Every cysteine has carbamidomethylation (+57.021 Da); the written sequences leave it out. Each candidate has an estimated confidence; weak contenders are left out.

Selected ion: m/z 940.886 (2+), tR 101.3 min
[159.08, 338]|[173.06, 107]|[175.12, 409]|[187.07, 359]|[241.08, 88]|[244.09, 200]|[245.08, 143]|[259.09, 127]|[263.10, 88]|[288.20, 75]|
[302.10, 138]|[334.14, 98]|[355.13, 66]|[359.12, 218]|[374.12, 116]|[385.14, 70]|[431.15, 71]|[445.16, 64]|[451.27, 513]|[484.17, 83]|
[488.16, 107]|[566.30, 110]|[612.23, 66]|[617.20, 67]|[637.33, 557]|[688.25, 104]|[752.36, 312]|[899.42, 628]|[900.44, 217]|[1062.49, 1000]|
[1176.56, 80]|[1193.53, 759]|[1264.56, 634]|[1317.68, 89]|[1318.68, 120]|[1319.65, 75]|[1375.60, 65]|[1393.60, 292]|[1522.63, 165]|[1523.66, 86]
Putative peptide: DAGDEEAMYFDADYIR
Conf.: 99%
Modified residues: none
Elemental formula: C81H113N19O31S
Matched intensity: 87%
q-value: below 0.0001
Residues whose order the peaks leave open: D1-A2
Assignments: y8 1062.49; y9 1193.53; y10 1264.56; y7 899.42; y5 637.33; y3 451.27; y1 175.12; b2 187.07; a2 159.08; y6 752.36; y11 1393.60; b4 359.12; b3 244.09; int DE 245.08; int GDE 302.10; int EE 259.09; int DEE 374.12; y4 566.30; int GD 173.06; b5 488.16; b7 688.25; int FDA 334.14; int FD 263.10; int EE-18 241.08; y2 288.20; b6 617.20; y11-18 1375.60; int DEEA 445.16

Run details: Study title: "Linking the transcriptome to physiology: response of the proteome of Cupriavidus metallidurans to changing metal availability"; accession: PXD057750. The sample was sourced from Cupriavidus metallidurans CH34. The digest was prepared with trypsin. Instrument and fragmentation method: Orbitrap Exploris 480, HCD.